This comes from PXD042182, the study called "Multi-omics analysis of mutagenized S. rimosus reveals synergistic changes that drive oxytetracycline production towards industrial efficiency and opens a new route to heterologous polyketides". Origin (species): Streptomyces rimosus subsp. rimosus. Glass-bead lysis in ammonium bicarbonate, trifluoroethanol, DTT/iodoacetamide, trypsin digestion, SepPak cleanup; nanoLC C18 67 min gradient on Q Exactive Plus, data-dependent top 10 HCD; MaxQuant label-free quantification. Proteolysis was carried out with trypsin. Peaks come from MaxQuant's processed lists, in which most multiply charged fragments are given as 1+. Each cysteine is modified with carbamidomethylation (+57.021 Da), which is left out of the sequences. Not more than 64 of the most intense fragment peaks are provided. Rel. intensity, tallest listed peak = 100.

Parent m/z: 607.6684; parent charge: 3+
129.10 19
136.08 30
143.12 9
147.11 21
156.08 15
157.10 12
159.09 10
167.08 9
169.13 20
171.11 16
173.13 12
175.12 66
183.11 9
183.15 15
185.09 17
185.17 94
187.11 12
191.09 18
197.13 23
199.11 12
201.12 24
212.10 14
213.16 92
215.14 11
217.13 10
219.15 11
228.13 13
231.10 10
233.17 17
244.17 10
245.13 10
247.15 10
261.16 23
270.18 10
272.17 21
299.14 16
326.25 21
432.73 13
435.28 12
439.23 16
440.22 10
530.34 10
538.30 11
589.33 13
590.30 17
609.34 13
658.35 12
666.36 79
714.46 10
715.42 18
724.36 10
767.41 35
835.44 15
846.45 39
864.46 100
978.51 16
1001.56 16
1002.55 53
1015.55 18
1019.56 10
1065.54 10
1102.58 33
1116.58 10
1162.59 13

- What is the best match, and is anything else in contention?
  VLLFVSPSNPTGAVYTR
Reliability: very high

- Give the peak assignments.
  immonium Y	136.08
int AV-CO	143.12
int SP-CO	157.10
int SP-H2O	167.08
int AV	171.11
y1	175.12
int SP	185.09
a2	185.17
int VS	187.11
int PT	199.11
int NP	212.10
b2	213.16
int FV-CO	219.15
int GAV	228.13
int LF-CO	233.17
int FV	247.15
int LF	261.16
int PSN	299.14
b3	326.25
y8 2+	432.73
y3	439.23
y4	538.30
y5	609.34
y6	666.36
y7	767.41
y8-H2O	846.45
y8	864.46
y9	978.51
y10	1065.54
y11	1162.59

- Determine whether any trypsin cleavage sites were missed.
  The peptide contains none.